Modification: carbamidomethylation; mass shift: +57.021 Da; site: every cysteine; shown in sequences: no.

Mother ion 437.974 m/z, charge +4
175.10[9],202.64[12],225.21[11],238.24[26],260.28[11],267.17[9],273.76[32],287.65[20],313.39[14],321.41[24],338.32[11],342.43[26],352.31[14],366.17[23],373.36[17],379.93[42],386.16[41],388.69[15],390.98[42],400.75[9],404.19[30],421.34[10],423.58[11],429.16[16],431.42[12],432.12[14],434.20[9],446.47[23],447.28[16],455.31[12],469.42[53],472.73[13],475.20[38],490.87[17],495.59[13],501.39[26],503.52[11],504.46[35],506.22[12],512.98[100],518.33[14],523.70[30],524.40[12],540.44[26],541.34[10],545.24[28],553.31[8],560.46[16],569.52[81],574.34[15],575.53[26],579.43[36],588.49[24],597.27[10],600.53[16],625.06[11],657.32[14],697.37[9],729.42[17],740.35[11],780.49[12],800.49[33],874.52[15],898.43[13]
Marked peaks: 260.28 y2, 373.36 y3, 501.39 y4, 600.53 y5, 874.52 y7, 495.59 y8²⁺, 523.70 y9²⁺, 588.49 y10²⁺, 267.17 b2, 404.19 b3, 202.64 b3²⁺, 475.20 b4, 238.24 b4²⁺, 574.34 b5, 287.65 b5²⁺, 352.31 b6²⁺, 518.33 b9²⁺, 575.53 b10²⁺, 625.06 b11²⁺, 386.16 b3-H2O
Proposed sequence: HEHAVEGDCNVKLLK (0.99)
Monoisotopic mass: 1747.8676 Da
Explained intensity: 30%
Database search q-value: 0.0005
From protein: Alpha-2-HS-glycoprotein (AHSG, A0A6J0V3W9)
Position in protein: 107-121
Stretches of unproven order: H1-E2, L14-K15

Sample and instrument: This one is from Pogona vitticeps. The sample was digested using trypsin. The instrument used was Orbitrap Fusion Lumos. Fragment masses are of low resolution, good to about 0.5 m/z.